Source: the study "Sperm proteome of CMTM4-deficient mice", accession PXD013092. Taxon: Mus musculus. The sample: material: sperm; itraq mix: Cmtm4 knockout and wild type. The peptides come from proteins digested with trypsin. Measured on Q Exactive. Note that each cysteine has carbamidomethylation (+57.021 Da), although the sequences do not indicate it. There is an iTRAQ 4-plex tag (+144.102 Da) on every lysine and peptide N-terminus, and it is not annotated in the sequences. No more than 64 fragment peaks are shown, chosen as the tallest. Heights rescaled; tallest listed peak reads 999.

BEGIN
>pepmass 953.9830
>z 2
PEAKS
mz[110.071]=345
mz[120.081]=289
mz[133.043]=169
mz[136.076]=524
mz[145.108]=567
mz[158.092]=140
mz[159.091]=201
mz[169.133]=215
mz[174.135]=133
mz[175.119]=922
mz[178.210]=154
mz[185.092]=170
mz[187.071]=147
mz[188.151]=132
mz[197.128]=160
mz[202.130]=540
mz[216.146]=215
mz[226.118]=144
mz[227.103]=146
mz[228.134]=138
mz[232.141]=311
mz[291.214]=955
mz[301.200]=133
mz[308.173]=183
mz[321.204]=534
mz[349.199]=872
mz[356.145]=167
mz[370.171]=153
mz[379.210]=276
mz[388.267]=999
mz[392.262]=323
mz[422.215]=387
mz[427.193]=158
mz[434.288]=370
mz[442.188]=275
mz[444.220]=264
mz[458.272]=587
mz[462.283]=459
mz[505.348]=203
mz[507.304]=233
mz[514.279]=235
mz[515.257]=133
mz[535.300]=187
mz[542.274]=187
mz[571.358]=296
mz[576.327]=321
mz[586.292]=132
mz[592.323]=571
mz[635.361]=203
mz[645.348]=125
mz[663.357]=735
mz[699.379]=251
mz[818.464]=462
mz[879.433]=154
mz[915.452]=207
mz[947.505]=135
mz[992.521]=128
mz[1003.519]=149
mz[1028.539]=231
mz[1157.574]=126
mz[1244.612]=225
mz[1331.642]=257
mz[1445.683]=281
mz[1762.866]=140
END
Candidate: GFLNSSELSELAAGPDR, probability 99%
Mods: only the fixed ones
Elemental formula: C79[13C]3H131N22[15N]O29
Intensity explained: 48%
Bonds covered: 13 of 16
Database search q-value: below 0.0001
Protein's organism: Mus musculus
Precursor neutral mass: 1905.951 Da
Peak annotations:
- y1, 175.119
- y4, 444.220
- y5, 515.257
- y6, 586.292
- y7, 699.379
- y9, 915.452
- y10, 1028.539
- y11, 1157.574
- y12, 1244.612
- y13, 1331.642
- y14, 1445.683
- b1, 202.130
- b2, 349.199
- b3, 462.283
- b4, 576.327
- b5, 663.357
- b7, 879.433
- b8, 992.521
- y1-NH3, 158.092
- y3-NH3, 370.171
- y4-NH3, 427.193
- b5-H2O, 645.348
- a1, 174.135
- a2, 321.204
- a3, 434.288
- a5, 635.361
- AGP internal, 226.118
- LN internal, 228.134
- immonium F, 120.081
- tag ion, 145.108